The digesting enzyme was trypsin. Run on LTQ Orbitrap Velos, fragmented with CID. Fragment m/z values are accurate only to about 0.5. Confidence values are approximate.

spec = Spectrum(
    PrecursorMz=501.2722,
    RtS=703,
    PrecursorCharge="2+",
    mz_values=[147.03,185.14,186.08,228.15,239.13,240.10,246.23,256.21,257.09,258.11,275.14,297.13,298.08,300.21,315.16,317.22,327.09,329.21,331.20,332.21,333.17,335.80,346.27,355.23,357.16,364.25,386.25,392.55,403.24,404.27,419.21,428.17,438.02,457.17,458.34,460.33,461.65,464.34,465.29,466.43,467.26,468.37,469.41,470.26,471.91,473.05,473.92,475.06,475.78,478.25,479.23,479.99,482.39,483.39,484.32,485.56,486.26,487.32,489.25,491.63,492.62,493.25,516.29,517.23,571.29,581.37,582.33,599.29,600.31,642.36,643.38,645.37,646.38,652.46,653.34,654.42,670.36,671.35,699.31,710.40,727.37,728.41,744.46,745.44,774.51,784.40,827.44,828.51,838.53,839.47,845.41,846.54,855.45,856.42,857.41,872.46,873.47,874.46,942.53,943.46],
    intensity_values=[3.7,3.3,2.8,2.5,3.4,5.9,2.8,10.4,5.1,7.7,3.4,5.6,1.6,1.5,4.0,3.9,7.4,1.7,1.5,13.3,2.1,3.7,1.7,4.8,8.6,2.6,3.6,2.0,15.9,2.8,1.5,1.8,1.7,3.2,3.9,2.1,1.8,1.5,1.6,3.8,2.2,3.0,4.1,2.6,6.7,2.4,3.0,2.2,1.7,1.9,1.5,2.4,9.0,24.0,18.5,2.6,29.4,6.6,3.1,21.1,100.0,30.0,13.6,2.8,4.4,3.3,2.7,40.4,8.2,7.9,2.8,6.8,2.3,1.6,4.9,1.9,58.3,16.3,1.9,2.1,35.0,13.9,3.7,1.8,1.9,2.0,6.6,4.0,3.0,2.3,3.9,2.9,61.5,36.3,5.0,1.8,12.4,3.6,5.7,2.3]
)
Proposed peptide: RAEEIAGQK
Posterior probability: 0.99
Modified residues: none | Cleavages seen: 8 of 8 | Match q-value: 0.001 | Order not fixed by the main ion series: none
Labelled peaks: 147.03 y1 | 228.15 b2 | 258.11 y2-NH3 | 275.14 y2 | 315.16 y3-NH3 | 332.21 y3 | 357.16 b3 | 386.25 y4-NH3 | 403.24 y4 | 404.27 y4+i | 486.26 b4 | 487.32 b4+i | 492.62 prec-H2O^2 | 493.25 prec-NH3^2 | 516.29 y5 | 517.23 y5+i | 571.29 a5 | 581.37 b5-H2O | 599.29 b5 | 600.31 b5+i | 642.36 a6 | 645.37 y6 | 646.38 y6+i | 653.34 b6-NH3 | 654.42 b6-NH3+i | 670.36 b6 | 671.35 b6+i | 710.40 b7-NH3 | 727.37 b7 | 728.41 b7+i | 845.41 y8 | 855.45 b8 | 856.42 b8+i